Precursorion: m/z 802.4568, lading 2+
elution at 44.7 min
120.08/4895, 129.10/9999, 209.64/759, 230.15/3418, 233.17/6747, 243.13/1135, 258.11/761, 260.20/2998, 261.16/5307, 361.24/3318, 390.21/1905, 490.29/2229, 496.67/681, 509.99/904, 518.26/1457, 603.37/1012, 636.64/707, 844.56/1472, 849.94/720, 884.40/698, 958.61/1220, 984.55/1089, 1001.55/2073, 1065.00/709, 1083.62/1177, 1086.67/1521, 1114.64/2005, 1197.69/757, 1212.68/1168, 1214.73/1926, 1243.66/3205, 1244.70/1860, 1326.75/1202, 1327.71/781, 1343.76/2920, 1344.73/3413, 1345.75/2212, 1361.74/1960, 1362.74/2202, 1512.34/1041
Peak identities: 260.20 (y2), 361.24 (y3), 490.29 (y4), 603.37 (y5), 844.56 (y7), 958.61 (y8), 1086.67 (y9), 1214.73 (y10), 1343.76 (y11), 261.16 (b2), 390.21 (b3), 518.26 (b4), 1001.55 (b8), 1114.64 (b9), 1243.66 (b10), 1344.73 (b11), 1197.69 (y10-NH3), 1326.75 (y11-NH3), 1327.71 (b11-NH3), 233.17 (a2), 243.13 (internal-LE), 258.11 (internal-EQ), 120.08 (immonium F)
Best candidate: FLEQQNKLLETKL (99%)
Modified residues: none; Chemical formula: C73H122N18O22; Calculated mass: 1602.8981 Da; Cleavages seen: 9 of 12; Order not shown by the fragments: F1-L2, K7-L8, K12-L13

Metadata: Source organism: Homo sapiens. Fragmentation technique: HCD.